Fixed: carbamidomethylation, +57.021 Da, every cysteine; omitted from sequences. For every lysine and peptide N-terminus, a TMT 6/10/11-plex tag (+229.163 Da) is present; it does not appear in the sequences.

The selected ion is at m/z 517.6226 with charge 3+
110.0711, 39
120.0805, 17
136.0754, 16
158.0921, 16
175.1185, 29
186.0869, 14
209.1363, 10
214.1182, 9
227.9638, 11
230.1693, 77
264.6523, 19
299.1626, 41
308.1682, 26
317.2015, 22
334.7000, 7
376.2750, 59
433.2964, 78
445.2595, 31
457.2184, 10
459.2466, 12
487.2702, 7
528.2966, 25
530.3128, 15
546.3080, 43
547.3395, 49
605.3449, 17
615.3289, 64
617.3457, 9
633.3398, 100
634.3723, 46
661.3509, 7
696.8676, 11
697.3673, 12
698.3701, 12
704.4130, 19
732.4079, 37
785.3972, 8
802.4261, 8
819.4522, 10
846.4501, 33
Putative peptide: SQTSVNASNGK (0.99)
Modifications: only the fixed ones | Elemental formula: C58[13C]8H113N17[15N]2O23 | Monoisotopic mass: 1549.8466 Da | Precursor mass error: -0.4 ppm | Taxon: Drosophila melanogaster | Order not shown by the fragments: none
Peak identities: 376.2750 = y1, 433.2964 = y2, 547.3395 = y3, 634.3723 = y4, 819.4522 = y6, 317.2015 = b1, 445.2595 = b2, 546.3080 = b3, 633.3398 = b4, 732.4079 = b5, 846.4501 = b6, 530.3128 = y3-NH3, 617.3457 = y4-NH3, 802.4261 = y6-NH3, 528.2966 = b3-H2O, 615.3289 = b4-H2O, 605.3449 = a4, 704.4130 = a5, 158.0921 = int(NA-CO), 186.0869 = int(NA), 214.1182 = int(VN), 230.1693 = whole tag

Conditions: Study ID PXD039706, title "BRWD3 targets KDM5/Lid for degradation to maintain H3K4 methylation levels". Taxon: Drosophila melanogaster. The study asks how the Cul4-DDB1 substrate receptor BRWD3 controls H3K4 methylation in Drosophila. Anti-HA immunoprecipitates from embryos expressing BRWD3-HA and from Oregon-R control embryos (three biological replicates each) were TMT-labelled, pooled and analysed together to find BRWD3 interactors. Conditions of this sample: material: embryos; time: 18-24 h after egg laying; extract: anti-HA immunoprecipitation; mixed conditions: BRWD3-HA IP and Oregon-R control IP, 3 replicates each. Digestion was done with trypsin. Setup: Orbitrap Fusion, HCD.